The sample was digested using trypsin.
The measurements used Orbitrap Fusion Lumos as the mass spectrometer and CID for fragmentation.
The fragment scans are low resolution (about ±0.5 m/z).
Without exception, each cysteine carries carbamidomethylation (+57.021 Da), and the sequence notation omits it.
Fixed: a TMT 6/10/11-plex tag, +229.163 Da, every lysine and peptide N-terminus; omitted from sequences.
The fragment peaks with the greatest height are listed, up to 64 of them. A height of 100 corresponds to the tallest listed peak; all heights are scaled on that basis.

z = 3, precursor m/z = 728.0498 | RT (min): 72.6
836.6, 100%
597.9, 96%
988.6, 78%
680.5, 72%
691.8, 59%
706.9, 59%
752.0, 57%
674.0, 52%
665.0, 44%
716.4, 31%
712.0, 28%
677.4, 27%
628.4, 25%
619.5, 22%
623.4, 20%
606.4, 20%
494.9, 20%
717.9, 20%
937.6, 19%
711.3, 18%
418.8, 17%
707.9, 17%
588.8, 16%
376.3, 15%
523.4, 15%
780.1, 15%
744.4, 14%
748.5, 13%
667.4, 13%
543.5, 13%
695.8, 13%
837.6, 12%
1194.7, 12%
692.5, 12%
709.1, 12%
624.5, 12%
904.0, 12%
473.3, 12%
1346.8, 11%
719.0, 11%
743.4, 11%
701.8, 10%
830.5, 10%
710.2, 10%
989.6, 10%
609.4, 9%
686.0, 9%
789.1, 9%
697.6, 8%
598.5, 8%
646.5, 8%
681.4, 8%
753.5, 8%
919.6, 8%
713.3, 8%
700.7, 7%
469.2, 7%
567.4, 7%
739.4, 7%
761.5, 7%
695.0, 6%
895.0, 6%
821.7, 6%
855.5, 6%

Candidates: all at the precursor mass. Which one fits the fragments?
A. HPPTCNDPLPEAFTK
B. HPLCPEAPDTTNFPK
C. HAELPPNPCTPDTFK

Best fit: C
b and y ion matches: 8 for A, 7 for B and 22 for C.

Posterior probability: 0.99
Fragment annotation: 836.6: y_5, 597.9: y_8^2, 988.6: b_7, 680.5: b_4, 752.0: y_11^2, 674.0: b_10^2, 665.0: b_10-18^2, 623.4: b_9^2, 606.4: y_3-18, 494.9: b_7^2, 937.6: y_6, 418.8: y_5^2, 588.8: y_8-18^2, 376.3: y_1, 523.4: y_2, 780.1: b_12^2, 543.5: b_8^2, 837.6: y_5 isotope, 1194.7: y_8, 624.5: y_3, 904.0: b_14^2, 1346.8: b_10, 830.5: b_13^2, 989.6: b_7 isotope, 681.4: b_4 isotope, 919.6: y_6-18, 713.3: b_11-18^2, 469.2: y_6^2, 567.4: b_3, 739.4: y_4, 895.0: b_14-18^2, 821.7: b_13-18^2